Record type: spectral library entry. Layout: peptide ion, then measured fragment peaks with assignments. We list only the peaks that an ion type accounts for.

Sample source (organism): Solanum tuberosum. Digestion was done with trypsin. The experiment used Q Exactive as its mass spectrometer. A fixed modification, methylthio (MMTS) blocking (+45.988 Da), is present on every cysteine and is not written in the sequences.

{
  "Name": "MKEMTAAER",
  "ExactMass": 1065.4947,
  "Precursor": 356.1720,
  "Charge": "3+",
  "mz_values": [104.05,157.11,158.09,175.12,215.11,240.13,258.15,260.14,304.16,358.17,371.17,375.20,446.24,490.23,547.28,660.31,678.32,789.35,807.37],
  "intensity_values": [7510,533,1602,8530,533,1188,508,872,3638,929,507,10000,7729,714,2228,507,940,514,895],
  "assignment": ["Imm-M","y(1)-H2O","y(1)-NH3","y(1)","y(4)-NH3++","int(KE-H2O)","int(KE)","b(2)","y(2)","y(3)-NH3","b(3)-H2O","y(3)","y(4)","int(KEMT)","y(5)","y(6)-H2O","y(6)","y(7)-H2O","y(7)"]
}
P(correct): 99%

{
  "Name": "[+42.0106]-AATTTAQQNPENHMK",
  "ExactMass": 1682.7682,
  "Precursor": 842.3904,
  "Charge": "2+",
  "mz_values": [110.07,147.11,157.10,185.09,268.13,278.15,286.14,369.18,415.21,470.22,478.20,529.26,541.26,738.32,755.35,852.37,869.39,980.43,997.45,1108.49,1125.51,1196.55,1297.59,1398.64],
  "intensity_values": [1986,2051,1168,10000,5835,1646,5630,7642,2717,6079,1165,2795,4399,1849,8901,1569,3823,2600,1888,2864,1658,3132,2269,1259],
  "assignment": ["Imm-H","y(1)","a(2)","b(2)","b(3)-H2O","y(2)","b(3)","b(4)-H2O","y(3)","b(5)-H2O","int(PENH)","y(4)","b(6)-H2O","y(6)-NH3","y(6)","y(7)-NH3","y(7)","y(8)-NH3","y(8)","y(9)-NH3","y(9)","y(10)","y(11)","y(12)"]
}
P(correct): 99%

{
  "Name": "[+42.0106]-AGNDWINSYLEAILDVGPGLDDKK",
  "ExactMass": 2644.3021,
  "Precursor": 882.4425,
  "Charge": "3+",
  "mz_values": [102.06,114.06,136.08,159.09,172.07,185.13,187.11,202.08,228.13,274.12,287.10,302.11,314.17,382.14,390.23,400.15,478.23,498.22,586.22,772.42,829.44,928.51,974.01,1030.55,1043.54,1156.62,1269.71,1340.74,1469.77],
  "intensity_values": [1534,6392,5737,8086,6382,1820,2262,1482,1571,1523,10000,1814,1938,1460,1775,7783,1591,1248,2297,4050,7925,4880,2156,1881,3940,4827,1975,2002,1353],
  "assignment": ["Imm-E","b(1)","Imm-Y","Imm-W","int(GN)","int(AI)","y(3)-NH3++","int(NS)","int(IN)","int(DW-CO)","int(GND)","int(DW)","int(LEA)","b(4)-H2O","y(3)","b(4)","int(INSY)","int(PGLDD)","b(5)","y(7)","y(8)","y(9)","y(18)++","y(19)++","y(10)","y(11)","y(12)","y(13)","y(14)"]
}
P(correct): 99%

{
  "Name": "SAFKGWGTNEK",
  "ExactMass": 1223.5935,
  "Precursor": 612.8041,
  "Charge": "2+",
  "mz_values": [102.06,120.08,129.10,131.08,147.11,159.08,258.15,273.12,301.13,306.15,333.19,373.17,390.20,451.73,460.23,473.25,530.26,533.77,548.27,569.29,649.35,677.34,716.33,734.35,773.35,774.34,791.37,817.40,901.45,902.43,919.46,949.45,1066.53],
  "intensity_values": [461,6323,10000,2113,1398,1625,803,122,123,346,122,435,705,124,750,274,385,398,1636,131,224,293,192,1035,841,276,5576,131,295,139,1519,144,582],
  "assignment": ["Imm-E","Imm-F","y(1)-H2O","a(2)","y(1)","b(2)","y(2)-H2O","int(GTN)","int(GWG)","b(3)","int(FKG)","y(3)-NH3","y(3)","y(8)-NH3++","y(8)++","b(5)-H2O","y(5)-H2O","y(9)++","y(5)","y(10)++","a(6)","b(6)","y(6)-H2O","y(6)","y(7)-H2O","y(7)-NH3","y(7)","b(8)-H2O","y(8)-H2O","y(8)-NH3","y(8)","b(9)","y(9)"]
}
P(correct): 99%

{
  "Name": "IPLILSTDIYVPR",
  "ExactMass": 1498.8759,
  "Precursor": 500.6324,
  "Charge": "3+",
  "mz_values": [112.09,136.08,158.09,175.12,201.12,211.14,217.08,235.14,254.16,255.15,263.14,272.17,277.16,306.21,324.23,354.21,371.24,409.32,417.20,437.31,522.40,534.30,550.39,619.42,637.43,647.39,720.46,762.41,835.49,853.50],
  "intensity_values": [258,5381,386,2625,1078,3162,288,1433,239,2754,432,4863,287,177,4480,245,3674,1381,271,3525,466,10000,1074,384,195,1434,190,725,385,1442],
  "assignment": ["Imm-R-NH3","Imm-Y","y(1)-NH3","y(1)","int(LS)","b(2)","int(TD)","int(YV-CO)","y(2)-H2O","y(2)-NH3","int(YV)","y(2)","int(IY)","b(3)-H2O","b(3)","y(3)-NH3","y(3)","a(4)","int(LSTD)","b(4)","a(5)","y(4)","b(5)","b(6)-H2O","b(6)","y(5)","b(7)-H2O","y(6)","b(8)-H2O","b(8)"]
}
P(correct): 98%